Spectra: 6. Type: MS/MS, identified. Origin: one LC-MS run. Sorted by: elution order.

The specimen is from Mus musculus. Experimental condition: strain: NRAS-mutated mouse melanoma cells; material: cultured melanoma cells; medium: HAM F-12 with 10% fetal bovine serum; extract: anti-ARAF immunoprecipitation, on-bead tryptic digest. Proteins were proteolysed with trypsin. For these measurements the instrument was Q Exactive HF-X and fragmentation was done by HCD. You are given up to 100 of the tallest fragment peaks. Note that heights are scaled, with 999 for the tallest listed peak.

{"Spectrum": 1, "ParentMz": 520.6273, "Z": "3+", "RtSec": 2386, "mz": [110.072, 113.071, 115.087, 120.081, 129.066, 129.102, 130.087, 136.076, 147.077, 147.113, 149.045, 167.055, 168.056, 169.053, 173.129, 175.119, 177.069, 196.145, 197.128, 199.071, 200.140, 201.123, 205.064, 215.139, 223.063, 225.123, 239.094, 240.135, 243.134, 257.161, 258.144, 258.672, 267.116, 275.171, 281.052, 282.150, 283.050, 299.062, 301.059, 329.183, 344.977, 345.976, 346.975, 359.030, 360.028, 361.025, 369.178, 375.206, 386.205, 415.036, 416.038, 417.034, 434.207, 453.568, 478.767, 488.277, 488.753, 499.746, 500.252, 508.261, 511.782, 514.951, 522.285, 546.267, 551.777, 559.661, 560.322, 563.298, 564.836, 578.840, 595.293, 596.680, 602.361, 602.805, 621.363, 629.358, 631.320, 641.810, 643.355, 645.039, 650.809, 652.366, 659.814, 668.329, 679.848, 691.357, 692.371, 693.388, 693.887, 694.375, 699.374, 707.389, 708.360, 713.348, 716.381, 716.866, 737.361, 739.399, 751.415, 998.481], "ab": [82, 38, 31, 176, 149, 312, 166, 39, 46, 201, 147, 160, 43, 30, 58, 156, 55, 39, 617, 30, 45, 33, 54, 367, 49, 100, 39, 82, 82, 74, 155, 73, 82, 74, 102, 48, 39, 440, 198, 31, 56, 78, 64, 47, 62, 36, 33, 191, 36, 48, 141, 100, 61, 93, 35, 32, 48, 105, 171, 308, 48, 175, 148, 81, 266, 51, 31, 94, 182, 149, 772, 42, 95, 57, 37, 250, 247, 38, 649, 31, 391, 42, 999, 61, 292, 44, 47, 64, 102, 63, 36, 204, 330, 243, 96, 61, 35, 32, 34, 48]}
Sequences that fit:
* RSAWRVISSIEQK: 99%
Cleavages seen: 7 of 12
Residues whose order the peaks leave open: R1-R5, V6-I7
Labelled peaks: {"y1": 147.113, "y2": 275.171, "y6": 691.357, "b5^2": 329.183, "b8^2": 478.767, "b9^2": 522.285, "b10^2": 578.840, "b11^2": 643.355, "b12^2": 707.389, "y1-18": 129.102, "y1-17": 130.087, "y2-18": 257.161, "y2-17": 258.144, "y3-18": 386.205, "y12-18^2": 693.388, "b6-17": 739.399, "precursor-17^3": 514.951, "y12-18^2 iso1": 693.887}

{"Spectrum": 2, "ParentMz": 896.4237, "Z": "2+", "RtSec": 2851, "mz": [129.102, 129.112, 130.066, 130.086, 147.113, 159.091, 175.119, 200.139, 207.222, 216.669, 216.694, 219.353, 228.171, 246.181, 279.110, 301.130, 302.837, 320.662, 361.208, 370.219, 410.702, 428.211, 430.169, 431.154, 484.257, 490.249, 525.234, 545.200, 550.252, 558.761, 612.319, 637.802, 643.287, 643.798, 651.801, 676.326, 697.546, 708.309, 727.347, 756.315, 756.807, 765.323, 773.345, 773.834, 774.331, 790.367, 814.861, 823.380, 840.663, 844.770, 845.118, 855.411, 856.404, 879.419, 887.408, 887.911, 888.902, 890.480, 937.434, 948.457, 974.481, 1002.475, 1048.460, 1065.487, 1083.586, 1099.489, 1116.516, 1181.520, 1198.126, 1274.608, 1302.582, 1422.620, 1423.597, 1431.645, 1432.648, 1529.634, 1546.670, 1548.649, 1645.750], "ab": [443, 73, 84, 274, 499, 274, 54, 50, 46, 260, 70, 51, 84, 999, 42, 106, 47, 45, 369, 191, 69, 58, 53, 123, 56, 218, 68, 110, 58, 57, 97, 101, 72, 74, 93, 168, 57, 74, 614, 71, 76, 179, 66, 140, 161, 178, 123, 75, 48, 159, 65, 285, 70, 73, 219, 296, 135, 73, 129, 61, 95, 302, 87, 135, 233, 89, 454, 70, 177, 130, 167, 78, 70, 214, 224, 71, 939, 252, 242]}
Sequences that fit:
* GGVRGGQDQFNWEDVK: 99%
Cleavages seen: 11 of 15
Residues whose order the peaks leave open: G1-R4
Labelled peaks: {"y1": 147.113, "y2": 246.181, "y3": 361.208, "y4": 490.249, "y5": 676.326, "y6": 790.367, "y7": 937.434, "y8": 1065.487, "y12": 1422.620, "b4": 370.219, "b6": 484.257, "b7": 612.319, "b8": 727.347, "b9": 855.411, "b9^2": 428.211, "b10": 1002.475, "b11": 1116.516, "b11^2": 558.761, "b12": 1302.582, "b12^2": 651.801, "b13": 1431.645, "b14": 1546.670, "b14^2": 773.834, "b15": 1645.750, "b15^2": 823.380, "y1-18": 129.102, "y1-17": 130.086, "y2-18": 228.171, "y6-17": 773.345, "y8-17": 1048.460, "b11-17": 1099.489, "b11-17^2": 550.252, "b12-17^2": 643.287, "b14-17": 1529.634, "b14-17^2": 765.323, "b15-17^2": 814.861, "a10": 974.481, "a12": 1274.608, "precursor-18^2": 887.408, "precursor-17^2": 887.911, "int NW": 301.130, "int NWE": 430.169, "int WED": 431.154, "int NWED": 545.200, "imm R": 129.112, "imm W": 159.091, "b14^2 iso1": 774.331, "b13 iso1": 1432.648}

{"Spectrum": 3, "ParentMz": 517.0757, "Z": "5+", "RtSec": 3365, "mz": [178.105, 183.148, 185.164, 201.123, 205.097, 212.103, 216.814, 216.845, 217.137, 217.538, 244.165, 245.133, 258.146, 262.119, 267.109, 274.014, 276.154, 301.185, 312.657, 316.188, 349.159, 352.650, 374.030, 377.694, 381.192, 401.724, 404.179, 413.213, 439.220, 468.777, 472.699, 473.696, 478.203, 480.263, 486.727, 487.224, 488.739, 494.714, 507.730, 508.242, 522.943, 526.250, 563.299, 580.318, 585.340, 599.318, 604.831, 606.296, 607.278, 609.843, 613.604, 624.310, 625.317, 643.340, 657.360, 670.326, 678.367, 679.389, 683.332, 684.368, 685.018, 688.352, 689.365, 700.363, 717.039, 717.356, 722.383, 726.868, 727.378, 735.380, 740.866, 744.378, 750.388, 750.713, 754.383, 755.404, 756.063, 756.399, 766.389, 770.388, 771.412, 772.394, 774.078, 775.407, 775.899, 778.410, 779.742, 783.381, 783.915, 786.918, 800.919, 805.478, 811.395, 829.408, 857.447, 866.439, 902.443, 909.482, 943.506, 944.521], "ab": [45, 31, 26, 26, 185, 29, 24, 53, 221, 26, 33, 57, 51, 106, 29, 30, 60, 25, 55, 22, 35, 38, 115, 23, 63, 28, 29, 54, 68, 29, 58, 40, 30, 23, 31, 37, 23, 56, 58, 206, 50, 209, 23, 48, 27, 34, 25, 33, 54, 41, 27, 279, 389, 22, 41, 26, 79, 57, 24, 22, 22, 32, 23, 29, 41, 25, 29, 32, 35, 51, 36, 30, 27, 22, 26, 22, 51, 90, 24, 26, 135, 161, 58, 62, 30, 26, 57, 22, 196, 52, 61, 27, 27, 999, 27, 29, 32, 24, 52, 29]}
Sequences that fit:
* LMATLRNTNPNFVRCIIPNHEK: 99%
Cleavages seen: 11 of 21
Residues whose order the peaks leave open: L1-M2, L5-N9, V13-C15, P18-N19, E21-K22
Labelled peaks: {"y2": 276.154, "y3": 413.213, "y5": 624.310, "y5^2": 312.657, "y10^2": 604.831, "y11^2": 678.367, "y12^2": 735.380, "y13^2": 783.915, "y13^3": 522.943, "y18^3": 722.383, "y19^3": 756.063, "y20^3": 779.742, "b2": 245.133, "b15^2": 866.439, "y2-18": 258.146, "y5-18": 606.296, "y5-17": 607.278, "y12-17^2": 726.868, "a2": 217.137, "int PNH": 349.159, "int PNHE": 478.203, "y19^3 iso1": 756.399}

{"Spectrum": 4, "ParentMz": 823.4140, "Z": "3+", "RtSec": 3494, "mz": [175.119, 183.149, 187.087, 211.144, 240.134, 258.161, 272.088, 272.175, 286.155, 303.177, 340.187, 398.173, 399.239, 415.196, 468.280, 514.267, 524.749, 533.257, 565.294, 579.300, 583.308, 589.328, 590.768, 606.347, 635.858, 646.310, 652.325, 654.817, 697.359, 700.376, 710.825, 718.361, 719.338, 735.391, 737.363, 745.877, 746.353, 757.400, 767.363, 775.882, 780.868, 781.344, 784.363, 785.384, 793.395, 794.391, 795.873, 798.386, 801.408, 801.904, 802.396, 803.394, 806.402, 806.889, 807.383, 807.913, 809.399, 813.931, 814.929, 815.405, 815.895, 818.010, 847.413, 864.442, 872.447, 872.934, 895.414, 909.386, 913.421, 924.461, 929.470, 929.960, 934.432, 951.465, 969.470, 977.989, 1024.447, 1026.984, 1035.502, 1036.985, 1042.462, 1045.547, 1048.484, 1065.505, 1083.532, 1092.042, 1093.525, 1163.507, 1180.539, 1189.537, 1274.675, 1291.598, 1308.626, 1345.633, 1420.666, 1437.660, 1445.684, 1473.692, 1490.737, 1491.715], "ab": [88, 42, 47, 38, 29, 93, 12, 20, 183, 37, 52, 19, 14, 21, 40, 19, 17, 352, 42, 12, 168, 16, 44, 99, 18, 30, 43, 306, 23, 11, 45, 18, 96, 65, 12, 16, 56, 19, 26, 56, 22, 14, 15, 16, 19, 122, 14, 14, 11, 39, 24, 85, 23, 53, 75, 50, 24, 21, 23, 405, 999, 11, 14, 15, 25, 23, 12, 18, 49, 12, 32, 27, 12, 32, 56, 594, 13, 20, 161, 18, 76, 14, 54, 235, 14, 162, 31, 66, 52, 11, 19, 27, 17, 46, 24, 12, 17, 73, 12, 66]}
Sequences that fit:
* VWLDPNETNEIANANSRQQIR: 98%
Cleavages seen: 12 of 20
Residues whose order the peaks leave open: V1-W2, A12-Q18, Q19-I20
Labelled peaks: {"y1": 175.119, "y10^2": 579.300, "y11^2": 635.858, "y12^2": 700.376, "y13^2": 757.400, "y14^2": 807.913, "y15^2": 872.447, "y16^2": 929.470, "y17^2": 977.989, "y18^2": 1035.502, "y19^2": 1092.042, "b2": 286.155, "b3": 399.239, "b4": 514.267, "b18^2": 1026.984, "y17-17^2": 969.470, "y19-17^2": 1083.532, "b10-18": 1180.539, "a2": 258.161, "int WLD": 415.196}

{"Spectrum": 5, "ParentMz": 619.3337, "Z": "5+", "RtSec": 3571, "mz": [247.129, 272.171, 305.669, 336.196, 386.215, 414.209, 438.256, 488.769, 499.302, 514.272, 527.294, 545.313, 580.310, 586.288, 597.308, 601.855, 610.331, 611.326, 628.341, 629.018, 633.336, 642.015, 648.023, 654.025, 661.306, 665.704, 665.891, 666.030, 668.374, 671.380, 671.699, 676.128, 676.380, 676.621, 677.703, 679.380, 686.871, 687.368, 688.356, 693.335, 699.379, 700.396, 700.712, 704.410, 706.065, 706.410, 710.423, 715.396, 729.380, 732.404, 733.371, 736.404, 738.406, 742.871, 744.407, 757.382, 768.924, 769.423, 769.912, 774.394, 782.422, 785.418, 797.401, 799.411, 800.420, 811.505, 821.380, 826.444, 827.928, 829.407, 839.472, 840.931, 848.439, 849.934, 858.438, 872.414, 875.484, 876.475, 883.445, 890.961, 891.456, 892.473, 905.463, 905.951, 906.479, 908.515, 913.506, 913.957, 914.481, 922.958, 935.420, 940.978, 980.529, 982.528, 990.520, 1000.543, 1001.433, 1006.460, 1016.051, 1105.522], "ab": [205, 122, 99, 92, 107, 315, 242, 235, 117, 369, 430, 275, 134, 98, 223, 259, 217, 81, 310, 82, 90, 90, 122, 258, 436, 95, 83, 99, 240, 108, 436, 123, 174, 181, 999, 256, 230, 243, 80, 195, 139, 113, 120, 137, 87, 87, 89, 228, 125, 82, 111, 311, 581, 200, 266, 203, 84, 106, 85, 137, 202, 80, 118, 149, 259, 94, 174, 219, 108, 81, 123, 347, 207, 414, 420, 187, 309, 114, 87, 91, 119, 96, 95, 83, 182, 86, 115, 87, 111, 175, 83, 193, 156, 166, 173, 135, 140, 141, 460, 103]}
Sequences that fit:
* VTDRNITLSLVANPSHLEAADPVVM(ox)GKTK: 90%
Cleavages seen: 13 of 28
Residues whose order the peaks leave open: V1-N5, L10-V11, P14-A20, P22-V23, M25-G26, K27-K29
Labelled peaks: {"y5": 580.310, "y6": 679.380, "y8^2": 438.256, "y9": 990.520, "y16^2": 848.439, "y17^2": 905.463, "y18^2": 940.978, "b5": 586.288, "b6": 699.379, "b7": 800.420, "b8": 913.506, "b9": 1000.543, "b26^3": 906.479, "y8-64": 811.505, "b7-18": 782.422, "b9-18": 982.528, "a6": 671.380}
Likely interfering peptide: RAGELTEDEVERVITIM(ox)QNPR (4+, m/z 618.82): y2 272.171, y3 386.215, b4 414.209, y4 514.272, b5 527.294, b6 628.341, y5 661.306, b7 757.382, y6 774.394, b8 872.414

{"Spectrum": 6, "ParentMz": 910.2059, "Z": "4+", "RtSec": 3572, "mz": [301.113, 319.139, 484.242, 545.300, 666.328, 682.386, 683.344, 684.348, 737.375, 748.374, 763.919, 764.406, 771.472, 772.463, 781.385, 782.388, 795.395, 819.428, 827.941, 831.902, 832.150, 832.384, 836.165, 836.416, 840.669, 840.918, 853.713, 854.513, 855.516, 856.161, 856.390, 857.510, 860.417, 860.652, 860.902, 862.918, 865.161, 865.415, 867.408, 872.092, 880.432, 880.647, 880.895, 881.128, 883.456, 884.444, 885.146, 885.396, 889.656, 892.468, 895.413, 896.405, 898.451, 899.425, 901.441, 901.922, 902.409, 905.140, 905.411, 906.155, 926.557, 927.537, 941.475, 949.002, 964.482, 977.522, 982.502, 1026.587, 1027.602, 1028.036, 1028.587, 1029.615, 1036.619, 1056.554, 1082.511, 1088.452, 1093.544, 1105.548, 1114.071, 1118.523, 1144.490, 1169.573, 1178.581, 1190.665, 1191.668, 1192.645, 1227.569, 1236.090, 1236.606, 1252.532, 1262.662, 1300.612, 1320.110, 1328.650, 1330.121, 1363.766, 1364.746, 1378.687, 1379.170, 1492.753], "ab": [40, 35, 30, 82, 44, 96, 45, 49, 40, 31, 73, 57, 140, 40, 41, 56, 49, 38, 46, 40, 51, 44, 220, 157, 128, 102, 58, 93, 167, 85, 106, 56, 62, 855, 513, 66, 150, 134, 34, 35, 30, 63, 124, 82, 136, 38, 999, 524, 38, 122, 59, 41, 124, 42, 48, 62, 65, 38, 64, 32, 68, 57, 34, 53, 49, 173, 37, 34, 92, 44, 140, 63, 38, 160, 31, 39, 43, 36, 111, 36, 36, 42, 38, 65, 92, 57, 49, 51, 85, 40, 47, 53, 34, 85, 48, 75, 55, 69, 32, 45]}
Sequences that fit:
* TVGPTEVAQVGGADEDGTGLEQYPTEHKPSVIVTR: 90%
Cleavages seen: 16 of 34
Residues whose order the peaks leave open: T1-V7, A8-Q9, G11-A13, P24-E26, H27-K28, P29-R35
Labelled peaks: {"y7": 771.472, "y9": 1036.619, "y12": 1363.766, "y12^2": 682.386, "y13^2": 763.919, "y14^2": 827.941, "y15^2": 892.468, "y16^2": 949.002, "y17^2": 977.522, "y18^2": 1028.036, "y19^2": 1056.554, "y20^2": 1114.071, "y21^2": 1178.581, "y22^2": 1236.090, "y25^2": 1328.650, "b7": 684.348, "b9": 883.456, "b10": 982.502, "y14-17^2": 819.428, "y20-17^2": 1105.548, "y21-18^2": 1169.573, "y22-17^2": 1227.569, "y25-17^2": 1320.110, "b8-18": 737.375}